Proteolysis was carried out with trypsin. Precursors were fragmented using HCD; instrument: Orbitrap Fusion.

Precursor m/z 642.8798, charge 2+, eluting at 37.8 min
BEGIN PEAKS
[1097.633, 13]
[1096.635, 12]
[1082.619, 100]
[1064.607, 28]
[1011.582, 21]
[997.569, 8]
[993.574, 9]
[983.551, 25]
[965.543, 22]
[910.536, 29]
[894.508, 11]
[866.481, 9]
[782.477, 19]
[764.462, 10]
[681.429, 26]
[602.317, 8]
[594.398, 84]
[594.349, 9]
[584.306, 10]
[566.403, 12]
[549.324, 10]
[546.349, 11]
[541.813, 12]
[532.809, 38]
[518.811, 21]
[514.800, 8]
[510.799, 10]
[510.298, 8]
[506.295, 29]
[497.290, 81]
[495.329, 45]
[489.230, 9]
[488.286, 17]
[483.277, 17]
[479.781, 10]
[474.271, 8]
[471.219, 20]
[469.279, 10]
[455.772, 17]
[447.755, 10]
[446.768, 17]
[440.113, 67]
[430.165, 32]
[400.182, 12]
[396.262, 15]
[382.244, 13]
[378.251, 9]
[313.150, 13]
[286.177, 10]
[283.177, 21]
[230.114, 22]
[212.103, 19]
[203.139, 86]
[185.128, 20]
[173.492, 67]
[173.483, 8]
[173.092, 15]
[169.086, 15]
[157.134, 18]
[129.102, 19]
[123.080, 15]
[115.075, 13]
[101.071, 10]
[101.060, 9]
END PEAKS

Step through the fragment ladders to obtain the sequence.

Neutral precursor mass: 1283.745 Da, from m/z 642.8798 at charge 2+.

In the b series, reading runs from the N-terminus and begins at a proton (1.007):
b(n) 283.177: +282.170 = a gap, left open
b(n) 396.262: +113.085 = L/I
b(n) 495.329: +99.067 = V
b(n) 594.398: +99.069 = V
b(n) 681.429: +87.031 = S
b(n) 782.477: +101.048 = T
b(n) 910.536: +128.059 = Q
b(n) 1011.582: +101.046 = T
b(n) 1082.619: +71.037 = A
From the last b ion to the whole peptide (MH+, less water): 184.12 = a gap that fits A + L/I (order open)

Result: [gap 282.170]LVVSTQTA[gap 184.12], incomplete where a mass is shown. Any L could be I.

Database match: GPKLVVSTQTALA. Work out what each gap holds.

Gap 282.170 -> GPK (282.169)
Gap 184.12 -> LA (184.121)
Whole peptide: calculated 1283.745 Da, measured 1283.745.

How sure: confident
Peak assignments: {"Q immonium": 101.071, "int(TA)": 173.092, "y2-H2O": 185.128, "y2": 203.139, "int(TQ-H2O)": 212.103, "int(TQ)": 230.114, "b3": 283.177, "int(VVS)": 286.177, "b4-H2O": 378.251, "b4": 396.262, "b9-H2O²⁺": 446.768, "b9²⁺": 455.772, "b5": 495.329, "b10-H2O²⁺": 497.290, "b10²⁺": 506.295, "b11-H2O²⁺": 532.809, "b11²⁺": 541.813, "a6": 566.403, "b6": 594.398, "b7": 681.429, "b8-H2O": 764.462, "b8": 782.477, "b9": 910.536, "b10-H2O": 993.574, "b10": 1011.582, "b11-H2O": 1064.607, "b11": 1082.619}